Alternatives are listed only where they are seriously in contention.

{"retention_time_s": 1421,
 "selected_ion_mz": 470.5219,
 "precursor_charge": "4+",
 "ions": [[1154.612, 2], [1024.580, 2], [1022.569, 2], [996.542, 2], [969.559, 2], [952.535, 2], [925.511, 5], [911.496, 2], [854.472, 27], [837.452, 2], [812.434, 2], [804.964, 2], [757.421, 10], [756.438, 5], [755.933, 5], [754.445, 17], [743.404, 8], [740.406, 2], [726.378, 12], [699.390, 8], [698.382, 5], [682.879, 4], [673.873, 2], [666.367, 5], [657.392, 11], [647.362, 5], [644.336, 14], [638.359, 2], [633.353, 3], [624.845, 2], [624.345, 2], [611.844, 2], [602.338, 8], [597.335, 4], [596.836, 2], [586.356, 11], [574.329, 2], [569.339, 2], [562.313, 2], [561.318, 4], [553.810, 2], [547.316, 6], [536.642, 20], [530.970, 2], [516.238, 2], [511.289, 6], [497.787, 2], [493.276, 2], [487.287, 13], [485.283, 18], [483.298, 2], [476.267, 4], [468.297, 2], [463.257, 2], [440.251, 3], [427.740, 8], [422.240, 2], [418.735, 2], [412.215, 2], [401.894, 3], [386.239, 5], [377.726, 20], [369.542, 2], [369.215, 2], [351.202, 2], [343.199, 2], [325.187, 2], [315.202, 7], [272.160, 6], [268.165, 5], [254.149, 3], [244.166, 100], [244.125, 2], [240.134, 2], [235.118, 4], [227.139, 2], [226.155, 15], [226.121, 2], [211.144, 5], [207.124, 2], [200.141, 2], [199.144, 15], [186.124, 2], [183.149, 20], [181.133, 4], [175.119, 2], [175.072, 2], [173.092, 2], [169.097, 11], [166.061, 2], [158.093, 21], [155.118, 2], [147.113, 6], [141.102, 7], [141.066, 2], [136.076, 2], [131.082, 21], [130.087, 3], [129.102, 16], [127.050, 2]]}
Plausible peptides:
* (cam)-TIPITREEKPAVTAAPK, probability 0.70
Precursor neutral mass: 1878.058 Da
Peaks accounted for: {"y1": 147.113, "y2": 244.166, "y3": 315.202, "y4": 386.239, "y5": 487.287, "y6": 586.356, "y7": 657.392, "y8": 754.445, "y8²⁺": 377.726, "y13²⁺": 699.390, "y14²⁺": 755.933, "y15³⁺": 536.642, "b2": 272.160, "b3": 369.215, "b10²⁺": 611.844, "b11²⁺": 647.362, "y1-H2O": 129.102, "y1-NH3": 130.087, "y2-H2O": 226.155, "y2-NH3": 227.139, "b2-H2O": 254.149, "b3-H2O": 351.202, "b11-H2O²⁺": 638.359, "a1": 131.082, "internal-PA-CO": 141.102, "internal-PA": 169.097, "internal-TA": 173.092, "internal-IP-CO": 183.149, "internal-IP": 211.144, "internal-AAP": 240.134, "internal-PAV": 268.165, "internal-AVTA": 343.199, "internal-PAVTA": 440.251, "internal-PAVTAA": 511.289, "internal-TREE": 516.238, "internal-PITRE": 597.335, "internal-PITREE": 726.378, "y14²⁺ isotope": 756.438}

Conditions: The sample analysed here came from Homo sapiens. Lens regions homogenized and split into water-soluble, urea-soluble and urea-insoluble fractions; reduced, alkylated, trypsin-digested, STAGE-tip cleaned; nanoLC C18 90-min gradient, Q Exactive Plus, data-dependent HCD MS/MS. The protease here was trypsin. Precursors were fragmented using HCD.